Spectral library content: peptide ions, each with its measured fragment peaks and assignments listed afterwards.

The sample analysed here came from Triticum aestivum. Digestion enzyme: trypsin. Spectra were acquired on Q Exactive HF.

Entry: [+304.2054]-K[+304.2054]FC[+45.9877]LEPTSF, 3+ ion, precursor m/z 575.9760
166.086   9999 "y1"
638.351   9149 "b5^2"
253.118   5478 "y2"
517.289   5136 "b3^2"
713.387   4711
369.258   4694 "b1^2"
777.389   4393
104.053   3677
442.791   3603 "b2^2"
566.319   3455
477.302   3448
573.831   3265 "b4^2"
201.183   3114
219.194   3046
521.249   2910
876.455   2601
203.183   2312
171.112   2310
175.119   2238
207.113   2184
451.314   2105
305.211   2103 "tag ion"
183.149   2073
130.065   2019
559.834   2011
624.355   2006
685.393   1843
181.096   1788
209.688   1719
895.498   1706
621.320   1695
648.346   1635
102.055   1632 "imm(E)"
620.316   1587
199.107   1577
235.107   1572 "y2-18"
268.129   1568
211.144   1555
812.450   1537
205.100   1507
221.194   1466
503.292   1463
523.248   1450
637.851   1409
735.405   1382
145.109   1377
147.109   1360
141.093   1334
143.100   1306
428.793   1248
971.494   1202
434.252   1198
145.100   1177
734.403   1150
990.540   1146
939.439   1140
189.086   1074
451.217   1069 "y4"
989.542   1059
237.090   1057
686.877   1005 "b6^2"
233.095   998
573.329   992
171.076   983
728.394   982 "b7-18^2"
159.091   965
122.009   955
733.399   905
362.229   871
157.097   868
170.059   843
418.294   837
136.075   834
1275.683   822
368.757   786
737.508   783 "b1"
913.498   782
161.110   753
159.103   698
686.387   697
847.485   669
209.092   664
464.229   663
235.094   651
509.295   649
183.112   643
139.086   619
519.324   584
219.079   584
158.091   579
516.789   570
533.322   556
162.094   547
729.365   547
846.488   546
141.102   545
579.368   544
750.395   530
209.698   516
103.054   507
Conf.: confident

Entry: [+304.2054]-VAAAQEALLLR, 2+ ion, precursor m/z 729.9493
1154.686   9999
1055.616   9329 "y10"
404.276   5255 "b1"
175.118   4129 "y1"
984.580   3978 "y9"
201.183   2640
475.314   2199 "b2"
585.406   2117 "y5"
913.544   2035 "y8"
305.206   1875
546.352   1870 "b3"
219.194   1742
203.183   1683
141.093   1524
147.109   1513
145.100   1479
945.521   1409 "b7"
145.109   1296
143.100   1236
221.193   1211
1312.784   1164
1238.698   1107
376.282   1026 "a1"
874.486   1019 "b6"
1240.707   986
1314.787   986
842.505   970 "y7"
451.313   918
163.110   885
158.092   869 "y1-17"
1316.792   864
714.447   823 "y6"
209.691   821
161.110   809
617.388   790 "b4"
141.101   735
745.445   727 "b5"
110.071   716
1058.606   715 "b8"
271.176   712 "y2-17"
437.747   704
209.704   679
288.202   657 "y2"
101.071   655 "imm(Q)"
655.342   644
329.145   640 "internal-AQE"
583.300   590
136.075   579
1065.598   562
200.139   552
155.081   530
197.128   499
767.414   490
226.118   489
200.102   479 "internal-AQ"
159.103   476
103.815   470
205.190   464
209.715   463
1171.692   461 "b9"
454.185   455
304.224   441
1477.812   431
1229.655   425
514.368   420 "y4"
487.697   409
258.108   406 "internal-QE"
440.278   404
620.086   389
473.267   388
865.141   382
157.096   377
159.091   369
467.968   366
171.113   361
185.091   347
888.966   346
401.288   344 "y3"
443.498   343
206.617   336
103.793   332
124.453   316
199.357   315
257.229   314
220.255   309
Conf.: confident

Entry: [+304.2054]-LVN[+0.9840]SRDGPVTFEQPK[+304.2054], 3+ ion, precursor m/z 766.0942
203.183   9999
201.184   9544
745.446   9429
670.901   6475
632.382   6074 "b3"
518.320   6036
996.528   5935
219.195   5597
221.193   5485
376.246   5469
548.365   5466 "y2"
1340.786   4734
447.282   4391
418.292   4225 "b1"
451.314   4160 "y1"
141.093   4052
209.717   3852
858.529   3780
957.593   3686
631.402   3599
147.109   3461
832.942   3259 "y12^2"
810.925   3137 "b12^2"
145.100   2798
163.110   2704
874.952   2600 "b13^2"
145.109   2536
161.110   2213
323.219   2157
305.208   2111 "tag ion"
1036.583   1980
228.133   1967
159.103   1864
672.870   1766 "b10^2"
939.992   1675 "y14^2"
1067.069   1517
517.358   1497 "b2"
998.588   1456
143.101   1449
1030.530   1421 "b7-17"
1122.607   1409
820.454   1384
304.224   1383
990.544   1341 "b6"
1067.585   1312
1361.675   1303
110.071   1222
1963.115   1207
720.434   1156
143.108   1142
866.443   1097 "b13-17^2"
101.071   1085 "imm(Q)"
490.329   1071
429.769   1049
133.340   1029
1053.571   1027 "y6"
175.119   1015
303.294   1010
258.634   1006
244.166   988
456.230   950
251.849   950
608.349   925
274.688   916 "y2^2"
331.865   910
177.527   905
233.248   894
257.335   892
321.781   878
314.013   844
103.995   839
404.644   810
Conf.: confident

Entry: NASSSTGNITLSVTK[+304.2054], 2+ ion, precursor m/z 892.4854
952.590   9999 "y6"
738.462   7699 "y4"
552.362   7338 "y2"
186.087   6620 "b2"
851.542   4331 "y5"
451.314   4238 "y1"
201.183   3586
651.431   3554 "y3"
158.092   3506 "a2"
255.108   2629 "b3-18"
219.194   2573
203.183   2386
273.119   2307 "b3"
110.071   2184
342.140   2176 "b4-18"
221.193   2026
1065.670   1765 "y7"
141.065   1758
752.353   1758
145.109   1736
141.093   1468
360.150   1254 "b4"
1179.711   1246 "y8"
256.093   1180 "b3-17"
169.060   1172 "b2-17"
297.117   1151
143.100   1146
921.843   1146
1384.648   1139
334.178   1138
309.481   1136
670.378   1133
1017.738   1103
238.082   1084
233.720   1083
147.108   1079
310.163   1067
103.821   1034
210.087   951
501.500   951
305.208   945 "tag ion"
126.031   919
157.090   880
Conf.: confident